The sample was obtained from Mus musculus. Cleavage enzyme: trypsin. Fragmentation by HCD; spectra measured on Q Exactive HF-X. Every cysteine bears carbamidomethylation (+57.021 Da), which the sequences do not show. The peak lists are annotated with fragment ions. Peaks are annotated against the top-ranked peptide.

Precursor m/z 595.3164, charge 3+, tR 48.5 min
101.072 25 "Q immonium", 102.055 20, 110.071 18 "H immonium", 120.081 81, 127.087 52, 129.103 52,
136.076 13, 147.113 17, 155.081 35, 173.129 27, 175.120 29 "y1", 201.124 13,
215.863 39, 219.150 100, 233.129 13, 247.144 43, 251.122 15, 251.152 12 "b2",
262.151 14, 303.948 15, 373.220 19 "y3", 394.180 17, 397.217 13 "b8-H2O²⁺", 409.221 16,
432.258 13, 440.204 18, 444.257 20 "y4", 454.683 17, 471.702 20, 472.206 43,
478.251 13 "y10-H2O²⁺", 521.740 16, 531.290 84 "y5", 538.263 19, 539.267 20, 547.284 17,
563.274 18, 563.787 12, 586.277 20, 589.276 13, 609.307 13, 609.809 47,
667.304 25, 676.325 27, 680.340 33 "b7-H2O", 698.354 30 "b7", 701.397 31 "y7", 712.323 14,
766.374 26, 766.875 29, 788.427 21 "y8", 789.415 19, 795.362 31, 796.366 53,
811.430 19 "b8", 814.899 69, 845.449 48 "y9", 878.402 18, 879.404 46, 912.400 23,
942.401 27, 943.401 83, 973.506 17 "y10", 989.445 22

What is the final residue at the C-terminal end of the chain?
Arginine, written R.

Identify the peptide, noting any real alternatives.
LHGSTTTLQGSGISAPTR
Est. probability: 99%
Probable co-eluting peptide: FVM[+15.9949]QEEFSR [z=2] - b2 = 247.144; y2 = 262.151; b3 = 394.180; y3 = 409.221; y4 = 538.263; y5 = 667.304; y6 = 795.362; y7 = 942.401